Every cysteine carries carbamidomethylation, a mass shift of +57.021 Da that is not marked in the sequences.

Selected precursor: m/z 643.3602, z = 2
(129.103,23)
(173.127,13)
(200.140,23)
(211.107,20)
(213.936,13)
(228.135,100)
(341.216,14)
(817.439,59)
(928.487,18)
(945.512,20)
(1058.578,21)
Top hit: LNLQDQADLKK
Match probability: 90%
Calculated monoisotopic mass: 1284.7038 Da
Error: +1.6 ppm
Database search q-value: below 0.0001
Observed mass: 1284.706 Da
Order taken from the database: L1-N2, D5-K11
Assignments: y7 817.439, y8 945.512, y9 1058.578, b2 228.135, b3 341.216, y1-H2O 129.103, y8-NH3 928.487, b2-NH3 211.107, a2 200.140

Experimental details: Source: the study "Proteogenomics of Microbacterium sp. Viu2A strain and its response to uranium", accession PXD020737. Sample source (organism): Microbacterium sp. Experimental condition: strain: Viu2A. Proteins were digested with trypsin. The spectra were recorded on Q Exactive HF.